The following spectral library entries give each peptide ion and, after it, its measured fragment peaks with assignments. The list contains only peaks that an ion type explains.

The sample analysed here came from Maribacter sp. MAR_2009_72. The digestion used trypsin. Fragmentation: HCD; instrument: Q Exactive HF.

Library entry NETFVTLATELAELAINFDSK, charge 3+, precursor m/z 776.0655
185.129	128	LA internal
201.087	152	AE internal
215.139	108	TL internal
216.098	232	a2
226.082	178	b2-H2O
231.097	99	ET internal
234.145	355	y2
244.093	460	b2
299.172	94	AIN internal
314.171	155	ELA internal
327.130	255	b3-H2O
345.141	180	b3
349.172	251	y3
377.146	94	NFD internal
474.199	214	b4-H2O
496.240	282	y4
591.278	155	b5
593.255	110	y5-NH3
610.284	691	y5
674.318	92	b6-H2O
692.324	97	b6
723.367	799	y6
787.401	144	b7-H2O
794.404	999	y7
805.407	109	b7
858.436	97	b8-H2O
859.427	106	b8-NH3
876.446	136	b8
907.489	521	y8
959.486	142	b9-H2O
1018.524	103	y9-H2O
1036.531	494	y9
1088.524	242	b10-H2O
1106.535	90	b10
1107.567	517	y10
1220.653	183	y11
Confidence: 99%